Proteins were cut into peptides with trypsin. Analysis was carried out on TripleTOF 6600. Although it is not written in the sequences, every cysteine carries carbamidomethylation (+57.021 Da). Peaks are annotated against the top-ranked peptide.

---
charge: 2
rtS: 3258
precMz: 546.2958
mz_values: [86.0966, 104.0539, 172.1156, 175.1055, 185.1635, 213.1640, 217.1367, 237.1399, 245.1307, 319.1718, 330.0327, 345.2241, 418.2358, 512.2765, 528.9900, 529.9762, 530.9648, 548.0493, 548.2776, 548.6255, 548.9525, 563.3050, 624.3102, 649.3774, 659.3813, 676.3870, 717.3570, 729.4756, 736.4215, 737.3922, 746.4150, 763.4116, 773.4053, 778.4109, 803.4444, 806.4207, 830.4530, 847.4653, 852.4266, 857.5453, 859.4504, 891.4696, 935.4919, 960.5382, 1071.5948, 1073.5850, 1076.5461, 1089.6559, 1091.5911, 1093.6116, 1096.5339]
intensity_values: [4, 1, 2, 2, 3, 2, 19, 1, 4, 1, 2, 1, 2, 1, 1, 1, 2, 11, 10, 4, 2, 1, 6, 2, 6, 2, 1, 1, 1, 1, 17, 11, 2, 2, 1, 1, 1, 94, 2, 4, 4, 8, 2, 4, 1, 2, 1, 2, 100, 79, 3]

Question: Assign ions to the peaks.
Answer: [(319.1718, "y3"), (418.2358, "y4"), (659.3813, "y6"), (746.4150, "y7"), (847.4653, "y8"), (960.5382, "y9"), (245.1307, "b2"), (830.4530, "b8"), (217.1367, "a2"), (1091.5911, "parent"), (86.0966, "imm L/I"), (104.0539, "imm M")]

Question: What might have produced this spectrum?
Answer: MITSLQVGSR [firm, 99%]

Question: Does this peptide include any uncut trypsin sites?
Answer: Count: 0.

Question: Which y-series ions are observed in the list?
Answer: y3, y4, y6, y7, y8 and y9.